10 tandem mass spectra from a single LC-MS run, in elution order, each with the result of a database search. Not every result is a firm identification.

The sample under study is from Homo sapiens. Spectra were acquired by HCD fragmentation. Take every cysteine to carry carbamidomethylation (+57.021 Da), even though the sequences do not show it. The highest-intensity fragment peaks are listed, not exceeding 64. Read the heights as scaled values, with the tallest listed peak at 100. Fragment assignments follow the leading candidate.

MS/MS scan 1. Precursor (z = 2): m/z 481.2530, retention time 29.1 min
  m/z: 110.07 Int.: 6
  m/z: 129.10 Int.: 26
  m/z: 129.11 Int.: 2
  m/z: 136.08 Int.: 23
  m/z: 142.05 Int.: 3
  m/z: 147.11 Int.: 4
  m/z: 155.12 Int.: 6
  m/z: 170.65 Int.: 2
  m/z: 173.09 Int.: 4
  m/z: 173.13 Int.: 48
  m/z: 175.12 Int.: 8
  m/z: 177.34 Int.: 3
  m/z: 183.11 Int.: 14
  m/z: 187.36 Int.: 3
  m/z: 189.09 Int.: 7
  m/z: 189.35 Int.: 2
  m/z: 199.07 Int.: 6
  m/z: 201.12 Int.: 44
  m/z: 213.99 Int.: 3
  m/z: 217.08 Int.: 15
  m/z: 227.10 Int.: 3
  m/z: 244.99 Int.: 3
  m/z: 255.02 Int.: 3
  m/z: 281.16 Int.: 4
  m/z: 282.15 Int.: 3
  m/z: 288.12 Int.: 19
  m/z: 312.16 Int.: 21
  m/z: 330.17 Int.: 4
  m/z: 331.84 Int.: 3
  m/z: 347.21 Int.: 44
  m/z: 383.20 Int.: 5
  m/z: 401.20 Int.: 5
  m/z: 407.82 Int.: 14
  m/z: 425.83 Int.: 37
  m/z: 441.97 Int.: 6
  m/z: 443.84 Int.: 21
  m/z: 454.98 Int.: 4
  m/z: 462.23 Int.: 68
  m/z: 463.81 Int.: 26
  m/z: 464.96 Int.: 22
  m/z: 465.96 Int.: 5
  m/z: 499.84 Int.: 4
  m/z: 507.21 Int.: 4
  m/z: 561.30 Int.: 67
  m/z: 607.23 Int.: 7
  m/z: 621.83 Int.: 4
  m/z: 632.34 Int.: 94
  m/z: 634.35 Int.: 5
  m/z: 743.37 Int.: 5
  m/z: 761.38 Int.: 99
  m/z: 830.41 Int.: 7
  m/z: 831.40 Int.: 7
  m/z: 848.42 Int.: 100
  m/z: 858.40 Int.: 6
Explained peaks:
ion	m/z
int(AT)	173.09
a2	173.13
y1	175.12
b2-18	183.11
int(SE-28)	189.09
int(SE-18)	199.07
b2	201.12
int(SE)	217.08
y5(2+)	281.16
int(SEA)	288.12
b3-18	312.16
b3	330.17
y3	347.21
b4-18	383.20
b4	401.20
y4	462.23
y5	561.30
y6	632.34
y7-18	743.37
y7	761.38
y8-18	830.41
y8	848.42
Rank 1: LSEAVDATR
Posterior probability: 0.99

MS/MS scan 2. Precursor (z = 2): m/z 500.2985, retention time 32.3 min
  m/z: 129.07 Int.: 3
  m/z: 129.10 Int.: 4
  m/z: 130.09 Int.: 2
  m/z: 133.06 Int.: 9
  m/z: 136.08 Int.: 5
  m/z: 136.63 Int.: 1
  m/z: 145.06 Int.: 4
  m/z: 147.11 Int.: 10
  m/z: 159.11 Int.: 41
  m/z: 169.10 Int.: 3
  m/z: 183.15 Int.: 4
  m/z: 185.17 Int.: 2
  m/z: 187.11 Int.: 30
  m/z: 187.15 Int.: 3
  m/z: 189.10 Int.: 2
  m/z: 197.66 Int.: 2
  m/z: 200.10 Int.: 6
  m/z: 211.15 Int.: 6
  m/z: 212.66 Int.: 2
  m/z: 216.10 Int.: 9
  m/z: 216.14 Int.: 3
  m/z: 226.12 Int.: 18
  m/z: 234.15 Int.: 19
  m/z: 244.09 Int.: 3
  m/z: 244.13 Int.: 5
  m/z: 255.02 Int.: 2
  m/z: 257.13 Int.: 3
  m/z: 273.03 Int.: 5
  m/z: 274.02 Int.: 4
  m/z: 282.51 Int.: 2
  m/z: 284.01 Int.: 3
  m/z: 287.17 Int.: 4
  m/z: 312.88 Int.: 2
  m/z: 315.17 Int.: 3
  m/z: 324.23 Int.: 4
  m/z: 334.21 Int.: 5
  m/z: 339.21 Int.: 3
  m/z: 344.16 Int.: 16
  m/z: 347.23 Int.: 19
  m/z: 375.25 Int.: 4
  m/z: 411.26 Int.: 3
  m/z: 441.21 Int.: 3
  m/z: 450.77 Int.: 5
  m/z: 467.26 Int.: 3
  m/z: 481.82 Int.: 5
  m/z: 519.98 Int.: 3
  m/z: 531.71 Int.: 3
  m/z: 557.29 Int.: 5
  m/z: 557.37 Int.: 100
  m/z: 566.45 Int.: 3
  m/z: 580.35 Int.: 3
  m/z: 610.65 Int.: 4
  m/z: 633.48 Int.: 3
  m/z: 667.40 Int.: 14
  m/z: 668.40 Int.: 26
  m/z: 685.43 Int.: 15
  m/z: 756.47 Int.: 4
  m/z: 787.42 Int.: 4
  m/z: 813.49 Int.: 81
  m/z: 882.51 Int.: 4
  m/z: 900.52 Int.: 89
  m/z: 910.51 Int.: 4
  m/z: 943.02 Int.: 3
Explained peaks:
ion	m/z
int(GA)	129.07
y1-18	129.10
y1-17	130.09
int(SG)	145.06
y1	147.11
a2	159.11
b2-18	169.10
int(PI-28)	183.15
b2	187.11
int(AQ)	200.10
int(PI)	211.15
int(SGA)	216.10
a3	216.14
b3-18	226.12
y2	234.15
b3	244.13
int(GAQ)	257.13
a4	287.17
b4	315.17
int(PIL)	324.23
y6-18(2+)	334.21
int(QPI)	339.21
int(SGAQ)	344.16
y3	347.23
int(PILS)	411.26
y9(2+)	450.77
y5	557.37
y6-17	668.40
y6	685.43
y7	756.47
y8	813.49
y9-18	882.51
y9	900.52
Rank 1: VSGAQPILSK
Posterior probability: 0.99

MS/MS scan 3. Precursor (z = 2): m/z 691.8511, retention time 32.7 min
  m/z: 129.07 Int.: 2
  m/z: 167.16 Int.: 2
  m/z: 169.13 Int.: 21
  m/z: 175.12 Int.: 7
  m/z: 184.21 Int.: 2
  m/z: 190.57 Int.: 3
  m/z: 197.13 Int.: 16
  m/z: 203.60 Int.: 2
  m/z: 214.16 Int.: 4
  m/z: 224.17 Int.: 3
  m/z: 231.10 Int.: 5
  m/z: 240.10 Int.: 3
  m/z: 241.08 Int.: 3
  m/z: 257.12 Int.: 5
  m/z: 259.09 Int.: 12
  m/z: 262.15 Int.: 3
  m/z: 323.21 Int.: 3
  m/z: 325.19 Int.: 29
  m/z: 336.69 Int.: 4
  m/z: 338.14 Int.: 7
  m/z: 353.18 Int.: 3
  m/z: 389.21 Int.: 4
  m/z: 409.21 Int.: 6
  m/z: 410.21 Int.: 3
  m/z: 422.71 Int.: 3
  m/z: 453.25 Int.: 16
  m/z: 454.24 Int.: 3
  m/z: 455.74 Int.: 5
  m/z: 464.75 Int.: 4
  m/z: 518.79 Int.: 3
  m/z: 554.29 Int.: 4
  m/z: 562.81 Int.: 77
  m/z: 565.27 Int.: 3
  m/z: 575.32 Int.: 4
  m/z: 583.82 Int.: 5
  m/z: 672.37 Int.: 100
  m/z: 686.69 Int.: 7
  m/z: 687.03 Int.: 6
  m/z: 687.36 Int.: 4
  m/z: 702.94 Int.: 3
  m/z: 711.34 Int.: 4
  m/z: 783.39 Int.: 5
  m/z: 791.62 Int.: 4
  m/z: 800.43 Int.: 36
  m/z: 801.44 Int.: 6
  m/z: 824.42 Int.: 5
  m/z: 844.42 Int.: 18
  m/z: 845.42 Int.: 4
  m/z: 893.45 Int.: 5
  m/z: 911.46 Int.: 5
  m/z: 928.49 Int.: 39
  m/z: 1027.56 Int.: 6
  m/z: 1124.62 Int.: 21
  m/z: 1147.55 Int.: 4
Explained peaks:
ion	m/z
int(PV-28)	169.13
y1	175.12
int(PV)	197.13
a2	231.10
b2-18	241.08
int(QQ)	257.12
b2	259.09
int(PVQ)	325.19
y6(2+)	336.69
b3-18	338.14
y3	389.21
int(PVQQ)	453.25
y8-18(2+)	455.74
y8(2+)	464.75
y10-17(2+)	554.29
y10(2+)	562.81
b5-18	565.27
y5	575.32
y6	672.37
b6	711.34
y7	800.43
y8-17	911.46
y8	928.49
y9	1027.56
y10	1124.62
Rank 1: EEPVQQPSVVDR
Posterior probability: 0.99

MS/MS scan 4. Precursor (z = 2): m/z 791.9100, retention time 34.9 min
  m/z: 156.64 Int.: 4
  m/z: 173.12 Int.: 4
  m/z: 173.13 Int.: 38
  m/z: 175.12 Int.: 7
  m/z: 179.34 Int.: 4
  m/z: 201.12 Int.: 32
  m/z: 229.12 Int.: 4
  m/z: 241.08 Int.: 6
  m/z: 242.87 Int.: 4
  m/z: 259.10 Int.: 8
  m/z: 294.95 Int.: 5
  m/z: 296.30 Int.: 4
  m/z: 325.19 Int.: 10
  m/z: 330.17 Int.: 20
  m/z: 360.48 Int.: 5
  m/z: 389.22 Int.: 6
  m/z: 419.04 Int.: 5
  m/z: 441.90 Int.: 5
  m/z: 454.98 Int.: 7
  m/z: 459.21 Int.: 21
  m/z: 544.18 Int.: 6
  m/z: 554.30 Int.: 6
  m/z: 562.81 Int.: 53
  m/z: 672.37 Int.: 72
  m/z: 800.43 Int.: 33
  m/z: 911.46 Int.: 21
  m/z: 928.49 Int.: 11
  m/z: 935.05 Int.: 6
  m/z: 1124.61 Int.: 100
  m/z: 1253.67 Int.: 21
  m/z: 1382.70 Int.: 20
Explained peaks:
ion	m/z
a2	173.13
y1	175.12
b2	201.12
int(VE)	229.12
int(EE-18)	241.08
int(EE)	259.10
int(PVQ)	325.19
b3	330.17
y3	389.22
b4	459.21
y10-17(2+)	554.30
y10(2+)	562.81
y6	672.37
y7	800.43
b8	911.46
y8	928.49
y10	1124.61
y11	1253.67
y12	1382.70
Rank 1: TVEEPVQQPSVVDR
Posterior probability: 0.99

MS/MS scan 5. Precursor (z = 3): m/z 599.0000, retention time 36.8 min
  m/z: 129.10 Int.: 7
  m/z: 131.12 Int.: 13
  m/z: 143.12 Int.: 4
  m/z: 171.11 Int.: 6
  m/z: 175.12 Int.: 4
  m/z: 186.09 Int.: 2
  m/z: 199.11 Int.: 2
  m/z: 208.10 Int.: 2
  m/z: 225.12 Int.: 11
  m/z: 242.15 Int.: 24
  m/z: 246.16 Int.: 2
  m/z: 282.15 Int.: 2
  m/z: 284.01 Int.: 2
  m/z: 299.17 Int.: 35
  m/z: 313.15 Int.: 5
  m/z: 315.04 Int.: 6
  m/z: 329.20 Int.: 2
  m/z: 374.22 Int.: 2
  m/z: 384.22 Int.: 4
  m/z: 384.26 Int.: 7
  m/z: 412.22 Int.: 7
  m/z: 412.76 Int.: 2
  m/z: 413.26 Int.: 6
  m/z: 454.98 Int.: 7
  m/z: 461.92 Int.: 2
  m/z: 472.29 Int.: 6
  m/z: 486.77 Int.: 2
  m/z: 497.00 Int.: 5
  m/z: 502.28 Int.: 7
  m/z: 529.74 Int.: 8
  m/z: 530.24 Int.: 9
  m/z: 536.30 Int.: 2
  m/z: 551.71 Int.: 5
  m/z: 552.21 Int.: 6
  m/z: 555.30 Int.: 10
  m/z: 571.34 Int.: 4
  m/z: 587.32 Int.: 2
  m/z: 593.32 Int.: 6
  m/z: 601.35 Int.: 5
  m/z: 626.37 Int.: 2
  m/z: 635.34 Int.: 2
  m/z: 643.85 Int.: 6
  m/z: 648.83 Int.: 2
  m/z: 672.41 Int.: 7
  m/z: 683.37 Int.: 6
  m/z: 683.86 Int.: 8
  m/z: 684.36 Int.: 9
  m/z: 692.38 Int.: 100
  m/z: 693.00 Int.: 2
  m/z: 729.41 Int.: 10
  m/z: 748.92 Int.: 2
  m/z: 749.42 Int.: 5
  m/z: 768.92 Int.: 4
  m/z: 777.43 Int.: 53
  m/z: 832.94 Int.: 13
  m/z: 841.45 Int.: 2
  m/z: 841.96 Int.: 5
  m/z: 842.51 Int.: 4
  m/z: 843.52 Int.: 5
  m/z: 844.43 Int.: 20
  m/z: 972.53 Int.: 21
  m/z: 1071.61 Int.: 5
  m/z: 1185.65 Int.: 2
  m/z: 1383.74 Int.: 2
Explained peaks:
ion	m/z
int(GL-28)	143.12
int(GL)	171.11
y1	175.12
int(QG)	186.09
int(PT)	199.11
b2-17	225.12
b2	242.15
y2	246.16
b3-17	282.15
b3	299.17
int(PTN)	313.15
y3	374.22
y8(2+)	486.77
y4	502.28
y9(2+)	536.30
y10(2+)	593.32
y5	601.35
y11-17(2+)	635.34
y11(2+)	643.85
y12-18(2+)	683.37
y12-17(2+)	683.86
y12-17(2+) iso1	684.36
y12(2+)	692.38
y6	729.41
y13(2+)	748.92
y14-17(2+)	768.92
y14(2+)	777.43
y15-17(2+)	832.94
y15(2+)	841.45
y7	844.43
y8	972.53
y10	1185.65
y12	1383.74
Rank 1: IQGLPTNVKDQVQQAR
Posterior probability: 0.99

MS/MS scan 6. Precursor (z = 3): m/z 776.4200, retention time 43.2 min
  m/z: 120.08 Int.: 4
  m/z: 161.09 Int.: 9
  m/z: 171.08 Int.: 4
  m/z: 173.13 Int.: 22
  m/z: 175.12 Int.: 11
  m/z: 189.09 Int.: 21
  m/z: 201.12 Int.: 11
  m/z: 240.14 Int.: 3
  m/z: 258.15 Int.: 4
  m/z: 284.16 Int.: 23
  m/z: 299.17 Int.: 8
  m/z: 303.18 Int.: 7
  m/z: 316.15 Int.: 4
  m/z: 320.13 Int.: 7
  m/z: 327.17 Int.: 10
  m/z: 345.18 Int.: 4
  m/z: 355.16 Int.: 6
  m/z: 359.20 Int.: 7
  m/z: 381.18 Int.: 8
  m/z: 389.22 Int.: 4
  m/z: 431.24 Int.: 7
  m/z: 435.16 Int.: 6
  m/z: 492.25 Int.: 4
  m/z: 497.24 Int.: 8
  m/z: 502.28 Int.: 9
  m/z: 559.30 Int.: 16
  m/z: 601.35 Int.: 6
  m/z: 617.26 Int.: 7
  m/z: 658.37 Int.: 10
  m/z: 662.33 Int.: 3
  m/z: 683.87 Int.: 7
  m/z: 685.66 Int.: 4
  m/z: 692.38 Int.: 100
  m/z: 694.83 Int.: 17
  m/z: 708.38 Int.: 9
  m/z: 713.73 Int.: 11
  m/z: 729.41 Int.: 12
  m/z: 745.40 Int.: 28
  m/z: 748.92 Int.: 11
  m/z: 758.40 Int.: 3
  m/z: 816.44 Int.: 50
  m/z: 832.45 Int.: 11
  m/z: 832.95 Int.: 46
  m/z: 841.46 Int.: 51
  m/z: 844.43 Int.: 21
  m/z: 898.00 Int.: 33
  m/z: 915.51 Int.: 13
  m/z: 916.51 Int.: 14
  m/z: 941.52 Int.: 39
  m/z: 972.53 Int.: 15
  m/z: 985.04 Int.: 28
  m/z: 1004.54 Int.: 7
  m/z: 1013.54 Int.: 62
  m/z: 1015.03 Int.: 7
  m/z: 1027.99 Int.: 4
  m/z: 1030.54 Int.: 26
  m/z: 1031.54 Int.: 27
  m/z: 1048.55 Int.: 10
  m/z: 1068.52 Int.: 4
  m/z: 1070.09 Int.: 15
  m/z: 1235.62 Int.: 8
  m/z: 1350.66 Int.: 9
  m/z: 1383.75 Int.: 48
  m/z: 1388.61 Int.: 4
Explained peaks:
ion	m/z
a2	161.09
b2-18	171.08
y1	175.12
b2	189.09
int(SLG-18)	240.14
int(SLG)	258.15
b3-18	284.16
int(IQG)	299.17
int(SLGS)	345.18
b4	359.20
y4	502.28
y5	601.35
y12-17(2+)	683.87
y12(2+)	692.38
y20(3+)	713.73
y6	729.41
y13(2+)	748.92
y15-17(2+)	832.95
y15(2+)	841.46
y7	844.43
y16(2+)	898.00
y17(2+)	941.52
y8	972.53
y18(2+)	985.04
y19-18(2+)	1004.54
y19(2+)	1013.54
y20(2+)	1070.09
y12	1383.75
Rank 1: TSLGSSIQGLPTNVKDQVQQAR
Posterior probability: 0.99
Another precursor seems to contribute: SLDGFDVASVQQQR/2 at m/z 775.39, with b2 201.12, b3 316.15, y3 431.24, y4 559.30, y5 658.37, y6 745.40, y7 816.44, y8 915.51

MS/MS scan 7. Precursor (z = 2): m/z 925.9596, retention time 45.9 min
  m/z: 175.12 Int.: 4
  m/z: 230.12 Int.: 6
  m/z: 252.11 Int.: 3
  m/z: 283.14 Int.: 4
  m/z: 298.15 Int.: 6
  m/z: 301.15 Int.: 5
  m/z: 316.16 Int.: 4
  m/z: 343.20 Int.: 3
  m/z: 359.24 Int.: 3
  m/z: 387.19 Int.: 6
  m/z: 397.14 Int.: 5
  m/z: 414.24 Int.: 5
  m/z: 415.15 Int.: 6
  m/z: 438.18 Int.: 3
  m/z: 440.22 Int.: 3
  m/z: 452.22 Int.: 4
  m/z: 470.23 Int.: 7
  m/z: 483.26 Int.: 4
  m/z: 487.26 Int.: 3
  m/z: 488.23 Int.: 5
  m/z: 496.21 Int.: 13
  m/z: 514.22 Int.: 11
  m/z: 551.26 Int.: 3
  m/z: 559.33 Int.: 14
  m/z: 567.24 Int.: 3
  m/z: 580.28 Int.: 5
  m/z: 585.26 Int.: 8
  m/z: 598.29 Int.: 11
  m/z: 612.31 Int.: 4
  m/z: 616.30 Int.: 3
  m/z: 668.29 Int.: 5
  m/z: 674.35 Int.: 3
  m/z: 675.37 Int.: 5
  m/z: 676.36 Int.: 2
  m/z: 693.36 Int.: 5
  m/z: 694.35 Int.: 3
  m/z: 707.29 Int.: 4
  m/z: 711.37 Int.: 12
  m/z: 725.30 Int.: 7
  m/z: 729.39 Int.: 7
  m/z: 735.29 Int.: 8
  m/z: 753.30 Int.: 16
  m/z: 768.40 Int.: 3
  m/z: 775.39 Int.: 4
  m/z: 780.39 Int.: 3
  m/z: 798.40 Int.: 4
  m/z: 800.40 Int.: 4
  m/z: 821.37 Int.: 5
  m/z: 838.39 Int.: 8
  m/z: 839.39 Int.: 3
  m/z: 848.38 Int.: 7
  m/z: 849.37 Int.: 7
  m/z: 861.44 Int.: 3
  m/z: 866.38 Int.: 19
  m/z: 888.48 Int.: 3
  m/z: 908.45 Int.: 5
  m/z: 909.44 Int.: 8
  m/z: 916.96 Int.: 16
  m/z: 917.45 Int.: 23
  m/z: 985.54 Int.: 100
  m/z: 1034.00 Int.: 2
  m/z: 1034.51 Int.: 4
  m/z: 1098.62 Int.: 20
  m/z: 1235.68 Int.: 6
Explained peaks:
ion	m/z
y1	175.12
int(NH)	252.11
y3	359.24
int(ADNH)	438.18
y5	559.33
y6	674.35
y12(2+)	675.37
a6	725.30
b6-18	735.29
b6	753.30
y14(2+)	768.40
y7	775.39
a7	838.39
b7-18	848.38
y15(2+)	861.44
b7	866.38
y8	888.48
parent-18(2+)	916.96
parent-17(2+)	917.45
y9	985.54
y10	1098.62
y11	1235.68
Rank 1: EWADNHLPLTDAELAR
Posterior probability: 0.99

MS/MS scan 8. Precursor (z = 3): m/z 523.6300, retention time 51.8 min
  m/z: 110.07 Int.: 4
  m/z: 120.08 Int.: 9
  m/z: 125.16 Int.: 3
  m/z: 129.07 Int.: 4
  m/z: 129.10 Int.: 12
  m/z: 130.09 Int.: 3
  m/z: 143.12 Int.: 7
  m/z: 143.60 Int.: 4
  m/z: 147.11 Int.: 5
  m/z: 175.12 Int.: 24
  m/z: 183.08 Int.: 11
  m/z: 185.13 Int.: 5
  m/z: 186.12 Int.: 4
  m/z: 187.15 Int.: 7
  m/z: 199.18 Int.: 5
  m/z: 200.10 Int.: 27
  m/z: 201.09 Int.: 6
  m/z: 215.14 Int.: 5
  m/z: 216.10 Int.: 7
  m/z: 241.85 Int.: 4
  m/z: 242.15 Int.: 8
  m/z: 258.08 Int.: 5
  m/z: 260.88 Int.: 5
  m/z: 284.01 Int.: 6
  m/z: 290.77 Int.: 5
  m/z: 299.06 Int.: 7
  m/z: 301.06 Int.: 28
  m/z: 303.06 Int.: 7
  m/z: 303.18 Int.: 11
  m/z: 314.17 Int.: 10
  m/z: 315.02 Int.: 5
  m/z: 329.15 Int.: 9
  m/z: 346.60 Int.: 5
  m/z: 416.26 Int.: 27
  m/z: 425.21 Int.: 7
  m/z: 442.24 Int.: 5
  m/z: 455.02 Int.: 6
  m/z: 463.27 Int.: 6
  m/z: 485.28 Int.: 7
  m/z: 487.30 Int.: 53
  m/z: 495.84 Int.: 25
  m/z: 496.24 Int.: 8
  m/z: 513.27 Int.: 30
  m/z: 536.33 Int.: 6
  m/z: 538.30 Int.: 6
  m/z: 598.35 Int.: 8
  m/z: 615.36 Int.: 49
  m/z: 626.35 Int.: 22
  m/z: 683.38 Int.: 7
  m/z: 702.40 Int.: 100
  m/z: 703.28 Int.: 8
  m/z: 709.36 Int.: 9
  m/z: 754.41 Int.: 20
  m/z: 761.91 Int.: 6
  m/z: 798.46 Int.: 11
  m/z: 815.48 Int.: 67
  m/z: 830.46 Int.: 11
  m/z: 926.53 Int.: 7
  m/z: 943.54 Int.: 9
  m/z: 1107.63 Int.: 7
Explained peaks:
ion	m/z
y1-18	129.10
y1-17	130.09
y2-17(2+)	143.60
y1	147.11
y8-18	926.53
Rank 1: [Carbamyl]-QLSPRQLSQ[Deamidated]ALRK
Posterior probability: 0.15
Lower-ranked matches: [Carbamyl]-QLSPRQ[Deamidated]LSQALRK 0.10; [Carbamyl]-Q[Deamidated]LSPRQLSQALRK 0.10; [Carbamyl]-QLSPRQLSQALRK picked at isotope +1 0.05

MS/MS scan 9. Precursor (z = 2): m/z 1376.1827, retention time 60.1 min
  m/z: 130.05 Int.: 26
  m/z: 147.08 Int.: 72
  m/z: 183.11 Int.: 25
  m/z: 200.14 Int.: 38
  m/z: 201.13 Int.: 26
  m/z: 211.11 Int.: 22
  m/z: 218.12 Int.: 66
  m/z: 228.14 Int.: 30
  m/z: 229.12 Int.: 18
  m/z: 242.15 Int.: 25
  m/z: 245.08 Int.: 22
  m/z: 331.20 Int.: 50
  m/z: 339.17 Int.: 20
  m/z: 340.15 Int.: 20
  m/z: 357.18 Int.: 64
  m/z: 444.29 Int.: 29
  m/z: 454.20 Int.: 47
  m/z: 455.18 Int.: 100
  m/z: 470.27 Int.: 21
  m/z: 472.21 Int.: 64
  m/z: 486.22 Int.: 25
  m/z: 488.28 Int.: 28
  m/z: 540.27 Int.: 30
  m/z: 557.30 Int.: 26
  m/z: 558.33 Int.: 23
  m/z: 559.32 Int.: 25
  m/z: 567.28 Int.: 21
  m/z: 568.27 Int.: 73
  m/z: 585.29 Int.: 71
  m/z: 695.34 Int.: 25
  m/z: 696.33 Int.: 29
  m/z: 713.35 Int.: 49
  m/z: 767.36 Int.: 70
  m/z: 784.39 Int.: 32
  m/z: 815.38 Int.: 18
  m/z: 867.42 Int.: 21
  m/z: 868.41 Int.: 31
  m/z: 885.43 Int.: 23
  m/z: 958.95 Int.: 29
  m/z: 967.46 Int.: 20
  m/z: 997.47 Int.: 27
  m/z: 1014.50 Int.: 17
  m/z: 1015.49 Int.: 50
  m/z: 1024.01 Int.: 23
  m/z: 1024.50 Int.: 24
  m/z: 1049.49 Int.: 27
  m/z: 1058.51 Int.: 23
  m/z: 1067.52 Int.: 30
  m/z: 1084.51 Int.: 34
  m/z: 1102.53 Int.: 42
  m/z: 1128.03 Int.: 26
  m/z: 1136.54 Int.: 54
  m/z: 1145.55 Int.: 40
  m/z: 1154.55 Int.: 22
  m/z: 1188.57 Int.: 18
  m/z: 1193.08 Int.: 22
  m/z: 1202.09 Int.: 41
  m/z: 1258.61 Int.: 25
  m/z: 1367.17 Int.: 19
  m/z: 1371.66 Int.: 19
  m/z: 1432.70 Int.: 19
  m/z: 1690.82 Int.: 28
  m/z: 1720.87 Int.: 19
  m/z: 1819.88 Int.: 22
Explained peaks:
ion	m/z
y1-17	130.05
y1	147.08
int(SI-18)	183.11
a2	200.14
int(SI)	201.13
b2-17	211.11
y2	218.12
b2	228.14
int(VE)	229.12
int(LQ)	242.15
int(ED)	245.08
y3	331.20
b3-18	339.17
b3-17	340.15
b3	357.18
y4	444.29
b4-18	454.20
b4-17	455.18
b4	472.21
int(EDLQ)	486.22
a5	557.30
b5-18	567.28
b5-17	568.27
b5	585.29
b6-18	695.34
b6-17	696.33
b6	713.35
b7-17	767.36
b7	784.39
b8-18	867.42
b8-17	868.41
b8	885.43
b17-17(2+)	958.95
b17(2+)	967.46
b9-18	1014.50
b18(2+)	1024.01
b19-18(2+)	1058.51
b19(2+)	1067.52
b21-18(2+)	1145.55
b21(2+)	1154.55
b22-18(2+)	1202.09
b15	1690.82
Rank 1: QVEDLQATFSSIHSFQDLSSSILAQ
Posterior probability: 0.99

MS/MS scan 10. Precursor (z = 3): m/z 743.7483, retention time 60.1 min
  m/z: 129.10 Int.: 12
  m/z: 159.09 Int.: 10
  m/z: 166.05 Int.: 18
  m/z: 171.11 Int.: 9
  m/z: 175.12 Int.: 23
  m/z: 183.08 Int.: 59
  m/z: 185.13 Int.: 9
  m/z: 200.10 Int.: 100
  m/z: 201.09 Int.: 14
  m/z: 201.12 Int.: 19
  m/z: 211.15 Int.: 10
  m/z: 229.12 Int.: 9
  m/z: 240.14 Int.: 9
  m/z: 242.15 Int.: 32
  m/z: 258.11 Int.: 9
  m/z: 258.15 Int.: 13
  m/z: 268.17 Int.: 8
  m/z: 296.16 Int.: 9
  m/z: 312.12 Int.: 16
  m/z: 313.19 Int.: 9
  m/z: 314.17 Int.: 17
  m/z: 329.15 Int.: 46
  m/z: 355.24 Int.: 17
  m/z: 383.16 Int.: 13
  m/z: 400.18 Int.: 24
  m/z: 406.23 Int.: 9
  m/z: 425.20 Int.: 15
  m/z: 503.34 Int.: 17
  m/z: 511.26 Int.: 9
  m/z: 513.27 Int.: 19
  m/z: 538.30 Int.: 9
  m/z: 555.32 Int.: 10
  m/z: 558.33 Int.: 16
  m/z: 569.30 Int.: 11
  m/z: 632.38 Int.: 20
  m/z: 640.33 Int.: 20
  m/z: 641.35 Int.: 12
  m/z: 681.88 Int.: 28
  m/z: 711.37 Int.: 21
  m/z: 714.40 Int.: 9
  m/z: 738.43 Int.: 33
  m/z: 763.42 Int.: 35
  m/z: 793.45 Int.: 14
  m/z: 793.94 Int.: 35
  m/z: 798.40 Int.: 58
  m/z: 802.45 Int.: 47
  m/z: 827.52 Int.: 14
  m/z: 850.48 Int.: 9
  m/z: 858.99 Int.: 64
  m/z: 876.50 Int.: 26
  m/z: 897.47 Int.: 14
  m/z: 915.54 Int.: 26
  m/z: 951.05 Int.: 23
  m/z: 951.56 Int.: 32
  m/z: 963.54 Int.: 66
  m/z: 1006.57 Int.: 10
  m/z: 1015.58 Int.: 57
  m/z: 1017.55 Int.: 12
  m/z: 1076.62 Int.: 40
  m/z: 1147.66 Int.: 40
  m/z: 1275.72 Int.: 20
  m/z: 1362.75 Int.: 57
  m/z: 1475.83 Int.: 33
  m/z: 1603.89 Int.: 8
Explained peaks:
ion	m/z
b2-17	183.08
int(AL)	185.13
b2	200.10
int(EA)	201.09
int(LS)	201.12
int(LQ)	242.15
int(QE)	258.11
y2-17	258.15
int(EAL-18)	296.16
b3-17	312.12
int(EAL)	314.17
b3	329.15
int(LLQ)	355.24
b4-17	383.16
b4	400.18
b5	513.27
y12(2+)	681.88
y13(2+)	738.43
y14-18(2+)	793.45
y14-17(2+)	793.94
y14(2+)	802.45
b8-17	850.48
y15(2+)	858.99
y16(2+)	915.54
y17(2+)	951.05
y17(2+) iso1	951.56
y18-18(2+)	1006.57
y18(2+)	1015.58
y10	1147.66
y11	1275.72
y12	1362.75
y13	1475.83
y14	1603.89
Rank 1: AQEALLQLSQVLSLMETVKQ
Posterior probability: 0.90